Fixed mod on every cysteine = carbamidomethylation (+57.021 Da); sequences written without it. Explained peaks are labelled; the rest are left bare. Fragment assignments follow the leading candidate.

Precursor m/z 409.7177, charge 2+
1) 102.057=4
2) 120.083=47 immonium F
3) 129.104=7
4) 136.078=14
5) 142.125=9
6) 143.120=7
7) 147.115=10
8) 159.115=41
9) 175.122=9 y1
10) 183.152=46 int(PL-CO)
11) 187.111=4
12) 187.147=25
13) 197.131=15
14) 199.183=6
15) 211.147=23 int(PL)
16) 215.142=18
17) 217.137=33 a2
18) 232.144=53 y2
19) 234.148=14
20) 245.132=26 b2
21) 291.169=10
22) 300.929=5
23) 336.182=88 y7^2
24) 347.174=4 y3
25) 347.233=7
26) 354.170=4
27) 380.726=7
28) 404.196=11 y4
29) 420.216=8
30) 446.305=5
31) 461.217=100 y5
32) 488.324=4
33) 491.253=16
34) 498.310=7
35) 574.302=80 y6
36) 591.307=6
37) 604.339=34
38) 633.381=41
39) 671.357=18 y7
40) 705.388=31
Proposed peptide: FPLGGN[+0.9840]GR
ID confidence: 0.99
PTMs: deamidation on N6; Formula: C36H55N11O11; Error: +15.4 ppm; Matched intensity: 60%; Cleavages seen: 7 of 7; Residues the ladder does not order: none

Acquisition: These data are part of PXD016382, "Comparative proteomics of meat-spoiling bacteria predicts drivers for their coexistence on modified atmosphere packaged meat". Conditions of this sample: material: bacterial cells; medium: meat simulation medium; time: exponential growth phase. Proteolysis was carried out with trypsin. Acquisition: HCD on Q Exactive HF-X.